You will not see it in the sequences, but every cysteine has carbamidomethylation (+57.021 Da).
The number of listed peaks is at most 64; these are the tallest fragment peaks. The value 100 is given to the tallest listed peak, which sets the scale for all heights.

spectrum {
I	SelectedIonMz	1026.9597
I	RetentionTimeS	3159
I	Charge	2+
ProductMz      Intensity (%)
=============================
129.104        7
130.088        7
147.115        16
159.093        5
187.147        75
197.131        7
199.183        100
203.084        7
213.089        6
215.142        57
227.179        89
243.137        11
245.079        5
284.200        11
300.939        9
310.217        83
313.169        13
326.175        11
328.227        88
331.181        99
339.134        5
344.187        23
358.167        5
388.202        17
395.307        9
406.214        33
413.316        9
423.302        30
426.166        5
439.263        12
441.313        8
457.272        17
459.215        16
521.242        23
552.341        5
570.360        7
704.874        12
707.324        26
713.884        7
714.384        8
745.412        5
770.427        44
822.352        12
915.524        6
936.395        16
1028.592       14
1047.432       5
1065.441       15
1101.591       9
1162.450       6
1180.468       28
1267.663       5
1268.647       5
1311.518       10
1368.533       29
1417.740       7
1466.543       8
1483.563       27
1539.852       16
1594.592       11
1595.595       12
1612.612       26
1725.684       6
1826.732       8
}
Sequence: IITIEDGMDENDWDGW(+15.99)K (confidence 98%)
Modifications: oxidation on W16; Error: +13.0 ppm; Explained intensity: 84%; Cleavages seen: 14 of 16; From protein: Enolase (eno, A0AAW9JYH5); Observed mass: 2051.905 Da
Identified fragments: 147.12 is y1 | 406.21 is y3 | 521.24 is y4 | 707.32 is y5 | 822.35 is y6 | 936.40 is y7 | 1065.44 is y8 | 1180.47 is y9 | 1311.52 is y10 | 1368.53 is y11 | 1483.56 is y12 | 1612.61 is y13 | 1725.68 is y14 | 1826.73 is y15 | 227.18 is b2 | 328.23 is b3 | 441.31 is b4 | 570.36 is b5 | 129.10 is y1-H2O | 130.09 is y1-NH3 | 331.18 is y2-H2O | 388.20 is y3-H2O | 1047.43 is y8-H2O | 1162.45 is y9-H2O | 1466.54 is y12-NH3 | 1594.59 is y13-H2O | 310.22 is b3-H2O | 423.30 is b4-H2O | 552.34 is b5-H2O | 199.18 is a2 | 413.32 is a4 | 187.15 is internal-IT-CO | 197.13 is internal-IT-H2O | 215.14 is internal-IT | 243.14 is internal-IE | 245.08 is internal-ED | 326.18 is internal-TIE-H2O | 344.19 is internal-TIE | 358.17 is internal-IED | 457.27 is internal-ITIE | 459.22 is internal-TIED | 159.09 is immonium W | 1595.60 is y13-H2O iso1

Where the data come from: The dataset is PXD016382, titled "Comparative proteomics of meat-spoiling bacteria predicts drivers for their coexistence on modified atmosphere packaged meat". Sample details: material: bacterial cells; medium: meat simulation medium; time: exponential growth phase. Protein cleavage by trypsin. Instrument = Q Exactive HF-X; fragmentation = HCD.